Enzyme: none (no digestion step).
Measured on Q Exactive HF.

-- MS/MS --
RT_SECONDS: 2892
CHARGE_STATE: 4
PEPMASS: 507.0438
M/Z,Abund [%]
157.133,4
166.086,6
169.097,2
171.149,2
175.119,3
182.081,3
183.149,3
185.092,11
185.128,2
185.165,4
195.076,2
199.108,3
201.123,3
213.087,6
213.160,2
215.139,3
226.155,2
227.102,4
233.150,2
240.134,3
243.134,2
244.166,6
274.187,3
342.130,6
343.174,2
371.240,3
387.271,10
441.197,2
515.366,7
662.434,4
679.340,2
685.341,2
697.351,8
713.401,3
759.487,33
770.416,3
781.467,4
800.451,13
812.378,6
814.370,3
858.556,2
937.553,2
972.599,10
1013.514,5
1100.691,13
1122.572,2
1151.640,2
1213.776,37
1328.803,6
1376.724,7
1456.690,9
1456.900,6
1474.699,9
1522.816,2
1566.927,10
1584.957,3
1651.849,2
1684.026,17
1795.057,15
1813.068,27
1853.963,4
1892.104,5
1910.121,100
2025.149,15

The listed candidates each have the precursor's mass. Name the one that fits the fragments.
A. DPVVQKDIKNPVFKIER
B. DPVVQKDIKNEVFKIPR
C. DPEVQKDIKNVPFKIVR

C - DPEVQKDIKNVPFKIVR.

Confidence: 99%
Marked peaks:
- 175.12: y1
- 185.09: a2
- 185.17: int. IV-CO
- 195.08: b2-H2O
- 199.11: int. PE-CO
- 213.09: b2
- 213.16: int. IV
- 227.10: int. PE
- 274.19: y2
- 342.13: b3
- 387.27: y3
- 441.20: b4
- 515.37: y4
- 662.43: y5
- 679.34: b6-H2O
- 697.35: b6
- 759.49: y6
- 812.38: b7
- 858.56: y7
- 972.60: y8
- 1100.69: y9
- 1213.78: y10
- 1328.80: y11
- 1456.90: y12
- 1584.96: y13
- 1684.03: y14
- 1795.06: y15-H2O
- 1813.07: y15
- 1892.10: y16-H2O
- 1910.12: y16
- 2025.15: precursor